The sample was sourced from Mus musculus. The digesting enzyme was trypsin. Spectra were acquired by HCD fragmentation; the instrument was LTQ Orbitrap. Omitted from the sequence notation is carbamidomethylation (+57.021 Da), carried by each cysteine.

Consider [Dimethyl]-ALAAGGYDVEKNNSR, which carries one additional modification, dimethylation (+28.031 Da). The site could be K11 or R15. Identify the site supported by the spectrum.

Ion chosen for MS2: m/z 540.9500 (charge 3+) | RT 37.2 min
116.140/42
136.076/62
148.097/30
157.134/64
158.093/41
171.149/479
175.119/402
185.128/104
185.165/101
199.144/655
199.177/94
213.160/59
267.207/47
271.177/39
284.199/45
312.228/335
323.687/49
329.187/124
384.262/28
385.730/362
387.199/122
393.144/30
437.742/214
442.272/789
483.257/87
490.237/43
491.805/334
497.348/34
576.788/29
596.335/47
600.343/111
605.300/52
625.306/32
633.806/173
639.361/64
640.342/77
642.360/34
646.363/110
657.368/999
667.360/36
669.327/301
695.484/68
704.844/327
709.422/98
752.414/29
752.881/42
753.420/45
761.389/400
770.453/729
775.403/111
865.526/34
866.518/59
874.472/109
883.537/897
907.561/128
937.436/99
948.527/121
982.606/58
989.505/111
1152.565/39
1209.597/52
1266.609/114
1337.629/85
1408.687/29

The modification is placed on K11, which gives [Dimethyl]-ALAAGGYDVEK[Dimethyl]NNSR. Supporting ion data: y1 at 175.119 and y4 at 490.237. Fit: K11, not R15.

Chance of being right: 0.90
Peak identities:
175.12	y1
490.24	y4
646.36	y5
323.69	y5²⁺
775.40	y6
874.47	y7
437.74	y7²⁺
989.51	y8
1152.57	y9
576.79	y9²⁺
1209.60	y10
605.30	y10²⁺
1266.61	y11
633.81	y11²⁺
1337.63	y12
669.33	y12²⁺
1408.69	y13
704.84	y13²⁺
761.39	y14²⁺
213.16	b2
284.20	b3
158.09	y1-NH3
752.88	y14-NH3²⁺
185.17	a2
393.14	internal GGYD
136.08	Y immonium